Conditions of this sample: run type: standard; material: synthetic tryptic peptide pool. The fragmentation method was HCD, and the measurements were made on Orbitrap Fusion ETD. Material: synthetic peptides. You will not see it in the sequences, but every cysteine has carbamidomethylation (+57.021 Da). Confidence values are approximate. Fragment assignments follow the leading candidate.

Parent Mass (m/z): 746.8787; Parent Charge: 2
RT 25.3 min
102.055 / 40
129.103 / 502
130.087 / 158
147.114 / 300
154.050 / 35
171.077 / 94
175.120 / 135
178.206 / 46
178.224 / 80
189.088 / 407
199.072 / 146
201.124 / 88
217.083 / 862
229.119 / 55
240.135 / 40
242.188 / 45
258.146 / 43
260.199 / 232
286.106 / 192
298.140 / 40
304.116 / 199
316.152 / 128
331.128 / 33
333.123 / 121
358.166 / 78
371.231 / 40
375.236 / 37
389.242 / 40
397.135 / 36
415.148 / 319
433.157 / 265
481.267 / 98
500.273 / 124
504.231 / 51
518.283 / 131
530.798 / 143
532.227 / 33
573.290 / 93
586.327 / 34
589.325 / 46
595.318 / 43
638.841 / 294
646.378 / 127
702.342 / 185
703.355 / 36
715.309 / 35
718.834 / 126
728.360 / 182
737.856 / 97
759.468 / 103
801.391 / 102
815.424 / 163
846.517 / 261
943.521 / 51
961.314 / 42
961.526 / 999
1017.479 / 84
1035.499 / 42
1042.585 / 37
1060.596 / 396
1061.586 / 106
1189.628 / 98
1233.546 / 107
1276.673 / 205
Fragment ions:
mz,ion
147.11,y1 +K
260.20,y2 +I
389.24,y3 +E
518.28,y4 +E
646.38,y5 +K
759.47,y6 +L
961.53,y8 +N(+0.98)S
481.27,y8 2+
1060.60,y9 +V
530.80,y9 2+
1189.63,y10 +E
595.32,y10 2+
1276.67,y11 +S
638.84,y11 2+
703.36,y12 2+ +E
217.08,b2 +SE
304.12,b3 +S
433.16,b4 +E
532.23,b5 +V
1233.55,b11
129.10,y1-H2O
130.09,y1-NH3
242.19,y2-H2O
371.23,y3-H2O
500.27,y4-H2O
943.52,y8-H2O
1042.59,y9-H2O
586.33,y10-H2O 2+
199.07,b2-H2O
286.11,b3-H2O
415.15,b4-H2O
189.09,a2
504.23,a5
737.86,precursor-H2O 2+
201.12,internal-SL
229.12,internal-EV
240.14,internal-KE-H2O
258.15,internal-KE
298.14,internal-SEV-H2O
316.15,internal-SEV
102.06,imm E
1061.59,y9 M+1
Proposed sequence: SESEVN(+0.98)SLKEEIK
Conf.: firm
Close rivals: -
Mods: deamidation on N6
Formula: C62H105N15O27
Error: +8.3 ppm
Intensity explained: 78%
Cleavages seen: 11 of 12
Observed mass: 1491.743 Da